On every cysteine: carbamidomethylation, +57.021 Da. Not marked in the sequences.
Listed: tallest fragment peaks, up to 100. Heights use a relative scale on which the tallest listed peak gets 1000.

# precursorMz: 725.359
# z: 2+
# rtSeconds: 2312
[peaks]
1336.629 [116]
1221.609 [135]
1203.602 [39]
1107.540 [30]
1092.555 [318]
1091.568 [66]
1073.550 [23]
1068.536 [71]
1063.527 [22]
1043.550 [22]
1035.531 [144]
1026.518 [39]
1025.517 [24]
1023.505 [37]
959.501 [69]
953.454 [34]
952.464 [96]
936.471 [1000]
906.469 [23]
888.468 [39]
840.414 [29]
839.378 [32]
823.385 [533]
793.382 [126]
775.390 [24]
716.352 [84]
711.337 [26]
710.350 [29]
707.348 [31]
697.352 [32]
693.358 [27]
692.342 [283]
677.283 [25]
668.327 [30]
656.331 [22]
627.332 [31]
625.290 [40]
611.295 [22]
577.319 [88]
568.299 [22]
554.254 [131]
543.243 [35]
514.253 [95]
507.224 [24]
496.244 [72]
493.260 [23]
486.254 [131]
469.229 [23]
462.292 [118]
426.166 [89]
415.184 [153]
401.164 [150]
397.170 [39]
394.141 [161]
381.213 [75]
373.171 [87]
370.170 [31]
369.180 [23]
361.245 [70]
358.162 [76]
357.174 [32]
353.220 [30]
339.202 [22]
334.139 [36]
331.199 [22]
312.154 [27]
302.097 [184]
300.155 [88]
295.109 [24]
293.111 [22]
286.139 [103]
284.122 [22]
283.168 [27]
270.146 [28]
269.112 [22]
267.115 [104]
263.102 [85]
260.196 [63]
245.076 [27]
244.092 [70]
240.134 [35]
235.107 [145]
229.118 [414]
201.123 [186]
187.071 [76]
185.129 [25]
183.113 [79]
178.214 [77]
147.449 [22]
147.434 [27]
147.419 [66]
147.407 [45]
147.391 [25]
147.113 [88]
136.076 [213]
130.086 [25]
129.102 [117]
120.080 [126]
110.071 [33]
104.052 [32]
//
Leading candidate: LDEGVLMDDTTLK
Posterior probability: 0.99
Formula: C61H104N14O24S | Monoisotopic mass: 1448.7069 Da | Intensity explained: 60% | Precursor neutral mass: 1448.703 Da | Specificity: one end was not made by the enzyme | Stretches of unproven order: none
Interpreted peaks: 104.052 [imm. M] | 129.102 [y1-H2O] | 130.086 [y1-NH3] | 147.113 [y1] | 187.071 [int EG] | 201.123 [a2] | 229.118 [b2] | 245.076 [int DE] | 260.196 [y2] | 286.139 [int EGV] | 302.097 [int DEG] | 358.162 [b3] | 361.245 [y3] | 397.170 [b4-H2O] | 401.164 [int DEGV] | 415.184 [b4] | 462.292 [y4] | 486.254 [a5] | 496.244 [b5-H2O] | 514.253 [b5] | 577.319 [y5] | 611.295 [y11(2+)] | 627.332 [b6] | 692.342 [y6] | 716.352 [precursor-H2O(2+)] | 823.385 [y7] | 936.471 [y8] | 1035.531 [y9] | 1092.555 [y10] | 1203.602 [y11-H2O] | 1221.609 [y11] | 1336.629 [y12]

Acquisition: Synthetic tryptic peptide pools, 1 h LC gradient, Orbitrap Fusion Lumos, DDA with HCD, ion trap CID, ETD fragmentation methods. Sample details: run type: standard; material: synthetic tryptic peptide pool. Precursor fragmentation: HCD. The peptides are synthetic standards.